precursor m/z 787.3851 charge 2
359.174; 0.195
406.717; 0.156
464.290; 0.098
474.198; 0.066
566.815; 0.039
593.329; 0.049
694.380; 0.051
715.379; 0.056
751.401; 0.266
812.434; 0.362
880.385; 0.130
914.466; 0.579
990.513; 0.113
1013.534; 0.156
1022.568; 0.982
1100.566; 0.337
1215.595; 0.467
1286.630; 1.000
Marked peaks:
m/z 464.290: y4
m/z 593.329: y5
m/z 694.380: y6
m/z 751.401: y7
m/z 914.466: y8
m/z 1013.534: y9
m/z 1100.566: y10
m/z 1215.595: y11
m/z 1286.630: y12
m/z 359.174: b3
m/z 474.198: b4
m/z 880.385: b8
Candidate: C[+71.0371]LADSVYGTELGFK - 75%

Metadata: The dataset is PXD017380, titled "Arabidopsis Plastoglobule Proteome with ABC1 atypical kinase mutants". The sample was sourced from Arabidopsis thaliana. Sample details: strain: Col-0; time: 2.5 weeks growth; medium: soil, 16 hour photoperiod. The peptides come from proteins digested with trypsin. What were the spectra measured on? Q Exactive.